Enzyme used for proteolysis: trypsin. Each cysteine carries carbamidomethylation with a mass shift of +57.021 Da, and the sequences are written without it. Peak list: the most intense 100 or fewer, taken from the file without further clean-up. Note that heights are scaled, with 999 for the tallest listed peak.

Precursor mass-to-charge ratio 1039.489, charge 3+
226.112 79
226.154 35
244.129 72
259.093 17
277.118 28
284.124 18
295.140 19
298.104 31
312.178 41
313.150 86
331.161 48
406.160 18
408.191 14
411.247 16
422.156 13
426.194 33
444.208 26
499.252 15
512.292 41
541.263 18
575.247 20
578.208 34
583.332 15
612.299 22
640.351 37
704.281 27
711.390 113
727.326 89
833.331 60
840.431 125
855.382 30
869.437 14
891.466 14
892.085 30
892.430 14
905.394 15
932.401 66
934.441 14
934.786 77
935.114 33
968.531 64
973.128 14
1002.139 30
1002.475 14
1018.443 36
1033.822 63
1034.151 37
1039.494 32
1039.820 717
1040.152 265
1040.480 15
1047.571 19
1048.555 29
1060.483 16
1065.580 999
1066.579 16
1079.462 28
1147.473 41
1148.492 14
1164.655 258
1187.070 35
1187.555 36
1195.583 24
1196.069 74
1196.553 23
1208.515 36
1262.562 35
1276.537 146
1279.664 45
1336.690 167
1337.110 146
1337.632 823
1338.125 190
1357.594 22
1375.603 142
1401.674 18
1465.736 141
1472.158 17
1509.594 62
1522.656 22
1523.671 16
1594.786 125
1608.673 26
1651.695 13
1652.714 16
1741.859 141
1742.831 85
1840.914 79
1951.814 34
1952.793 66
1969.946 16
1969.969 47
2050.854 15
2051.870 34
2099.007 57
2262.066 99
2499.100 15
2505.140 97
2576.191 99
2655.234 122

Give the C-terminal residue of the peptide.
Arginine, written R.

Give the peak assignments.
312.178 → y(2)
411.247 → y(3)
512.292 → y(4)
640.351 → y(5)
711.390 → y(6)
840.431 → y(7)
968.531 → y(8)
1065.580 → y(9)
1164.655 → y(10)
1279.664 → y(11)
1336.690 → y(12)
1465.736 → y(13)
1594.786 → y(14)
1741.859 → y(15)
1840.914 → y(16)
1969.969 → y(17)
2099.007 → y(18)
2262.066 → y(19)
1195.583 → y(20)²⁺
2505.140 → y(21)
2576.191 → y(22)
1337.110 → y(23)²⁺
444.208 → b(4)
541.263 → b(5)
612.299 → b(6)
727.326 → b(7)
855.382 → b(8)
1018.443 → b(9)
1147.473 → b(10)
1276.537 → b(11)
1375.603 → b(12)
1522.656 → b(13)
1651.695 → b(14)
1952.793 → b(17)
2051.870 → b(18)
1047.571 → y(9)-H2O
1048.555 → y(9)-NH3
1187.070 → y(20)-NH3²⁺
2655.234 → y(23)-H2O
298.104 → b(3)-H2O
426.194 → b(4)-H2O
1357.594 → b(12)-H2O
1033.822 → precursor-NH3³⁺
226.154 → int(KP)
244.129 → int(DK)
259.093 → int(EE)
277.118 → int(FE)
284.124 → int(PAD)
313.150 → int(SDK-H2O)
331.161 → int(SDK)
406.160 → int(FEE)
422.156 → int(YEE)
575.247 → int(PADQY)
1034.151 → precursor-NH3³⁺+i
1066.579 → y(9)+i
1523.671 → b(13)+i

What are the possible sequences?
* [+42.0106]-ASDKPADQYEEVFEEGDVPKEAQTVHR - secure

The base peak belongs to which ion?
m/z 1065.580 is assigned as y(9), that is, the last 9 residues (PKEAQTVHR), charge 1+.

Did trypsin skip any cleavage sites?
The peptide has 1, after K20.

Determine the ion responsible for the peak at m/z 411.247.
m/z 411.247 = y(3); the last 3 residues (VHR), charge 1+.

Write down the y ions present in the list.
y2, y3, y4, y5, y6, y7, y8, y9, y10, y11, y12, y13, y14, y15, y16, y17, y18, y19, y20, y21, y22 and y23.